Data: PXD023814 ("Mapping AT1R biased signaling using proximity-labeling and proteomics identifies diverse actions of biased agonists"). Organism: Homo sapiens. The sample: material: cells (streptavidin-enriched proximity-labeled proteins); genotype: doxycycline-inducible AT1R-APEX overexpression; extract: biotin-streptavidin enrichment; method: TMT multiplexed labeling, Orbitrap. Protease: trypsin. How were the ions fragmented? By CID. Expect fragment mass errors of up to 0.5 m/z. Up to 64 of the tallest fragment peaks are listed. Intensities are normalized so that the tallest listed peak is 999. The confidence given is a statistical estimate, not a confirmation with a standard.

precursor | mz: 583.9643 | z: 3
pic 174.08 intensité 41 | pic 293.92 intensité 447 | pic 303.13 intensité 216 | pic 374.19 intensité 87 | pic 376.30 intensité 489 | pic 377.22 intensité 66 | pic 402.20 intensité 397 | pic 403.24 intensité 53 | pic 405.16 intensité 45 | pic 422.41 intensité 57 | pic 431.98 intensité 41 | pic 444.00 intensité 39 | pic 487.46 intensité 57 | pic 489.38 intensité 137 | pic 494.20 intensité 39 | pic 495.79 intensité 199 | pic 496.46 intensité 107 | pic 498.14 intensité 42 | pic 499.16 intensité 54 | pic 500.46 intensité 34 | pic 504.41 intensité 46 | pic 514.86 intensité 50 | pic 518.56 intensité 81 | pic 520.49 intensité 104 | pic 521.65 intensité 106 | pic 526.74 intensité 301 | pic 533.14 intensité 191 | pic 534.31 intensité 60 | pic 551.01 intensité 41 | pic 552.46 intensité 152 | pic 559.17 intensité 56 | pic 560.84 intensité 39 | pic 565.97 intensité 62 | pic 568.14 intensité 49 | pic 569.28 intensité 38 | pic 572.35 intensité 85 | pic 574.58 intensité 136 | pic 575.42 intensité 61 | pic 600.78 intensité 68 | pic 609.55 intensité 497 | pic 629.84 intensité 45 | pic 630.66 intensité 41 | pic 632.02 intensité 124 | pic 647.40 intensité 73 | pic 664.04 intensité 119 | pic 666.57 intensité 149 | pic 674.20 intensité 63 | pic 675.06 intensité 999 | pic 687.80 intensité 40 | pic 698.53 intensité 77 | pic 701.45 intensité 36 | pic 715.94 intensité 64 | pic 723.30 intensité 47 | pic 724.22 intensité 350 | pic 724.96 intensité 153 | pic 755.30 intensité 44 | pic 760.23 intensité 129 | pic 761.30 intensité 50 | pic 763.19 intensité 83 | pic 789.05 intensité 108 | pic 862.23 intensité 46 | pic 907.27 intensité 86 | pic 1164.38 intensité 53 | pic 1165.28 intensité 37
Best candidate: (ac)-MEVMNLM(ox)EQPIK(tmt)
Conf.: 99%
Mods: acetylation on the N-terminus, oxidation on M7 and a TMT 6/10/11-plex tag on K12; Chemical formula: C72[13C]4H129N16[15N]O23S3; Calculated monoisotopic mass: 1748.8714 Da; Intensity explained: 65%; From protein: Junction plakoglobin (JUP, P14923); Order not fixed by the main ion series: none
Ions assigned: 675.06: y9++, 609.55: y8++, 376.30: y1, 293.92: y3++, 402.20: b3, 724.22: y10++, 303.13: b2, 495.79: y6++, 533.14: b4, 552.46: y7++, 489.38: y2, 760.23: b6, 789.05: y11++, 374.19: a3, 907.27: b7, 518.56: b8++, 647.40: b5, 377.22: y1 isotope, 534.31: b4 isotope, 422.41: y5++, 403.24: b3 isotope, 1164.38: b9, 761.30: b6 isotope, 174.08: b1, 687.80: b11++, 1165.28: b9 isotope